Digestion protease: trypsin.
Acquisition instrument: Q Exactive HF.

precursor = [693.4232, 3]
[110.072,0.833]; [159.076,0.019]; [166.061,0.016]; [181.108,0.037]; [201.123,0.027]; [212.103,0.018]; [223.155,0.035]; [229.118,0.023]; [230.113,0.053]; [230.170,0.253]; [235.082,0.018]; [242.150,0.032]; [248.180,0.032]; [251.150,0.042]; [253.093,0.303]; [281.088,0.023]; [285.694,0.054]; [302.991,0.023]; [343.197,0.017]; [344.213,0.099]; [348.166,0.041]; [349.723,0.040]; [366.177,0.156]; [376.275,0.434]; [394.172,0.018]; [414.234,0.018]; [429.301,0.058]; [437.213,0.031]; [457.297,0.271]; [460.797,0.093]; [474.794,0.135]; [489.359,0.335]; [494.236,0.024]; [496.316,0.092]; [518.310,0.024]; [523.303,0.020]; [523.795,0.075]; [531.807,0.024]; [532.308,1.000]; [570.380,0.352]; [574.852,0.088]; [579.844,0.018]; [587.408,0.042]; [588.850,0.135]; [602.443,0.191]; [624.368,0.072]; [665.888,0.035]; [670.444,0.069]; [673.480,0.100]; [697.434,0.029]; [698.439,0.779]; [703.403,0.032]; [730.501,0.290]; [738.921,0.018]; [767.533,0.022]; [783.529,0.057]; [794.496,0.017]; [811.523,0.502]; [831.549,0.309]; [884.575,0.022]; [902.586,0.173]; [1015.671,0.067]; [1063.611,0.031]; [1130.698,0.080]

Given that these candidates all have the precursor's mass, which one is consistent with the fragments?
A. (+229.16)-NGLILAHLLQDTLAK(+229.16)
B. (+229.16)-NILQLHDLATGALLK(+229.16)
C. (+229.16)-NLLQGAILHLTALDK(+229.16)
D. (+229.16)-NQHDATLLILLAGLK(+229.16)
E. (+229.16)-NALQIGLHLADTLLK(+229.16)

It's B: (+229.16)-NILQLHDLATGALLK(+229.16). For the b and y ions, the match counts are 5 for A, 21 for B, 6 for C, 4 for D and 5 for E.

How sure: 0.99
Explained peaks: 110.072: Imm-H, 159.076: int(TG), 201.123: int(DL-CO), 212.103: int(ATG-H2O), 223.155: int(LH-CO), 229.118: int(DL), 230.113: int(ATG), 230.170: intact tag, 242.150: int(LQ), 251.150: int(LH), 253.093: int(HD), 343.197: int(LATG), 344.213: b1, 366.177: int(LHD), 376.275: y1, 429.301: a2, 437.213: int(HDLA), 457.297: b2, 474.794: b6++, 489.359: y2, 494.236: int(QLHD), 523.303: b7-H2O++, 523.795: b7-NH3++, 532.308: b7++, 570.380: b3, 579.844: b8-H2O++, 588.850: b8++, 602.443: y3, 624.368: b9++, 665.888: b10-H2O++, 670.444: a4, 673.480: y4, 698.439: b4, 703.403: b11++, 730.501: y5, 738.921: b12++, 783.529: a5, 794.496: b5-NH3, 811.523: b5, 831.549: y6, 884.575: y7-H2O, 902.586: y7, 1015.671: y8, 1063.611: b7, 1130.698: y9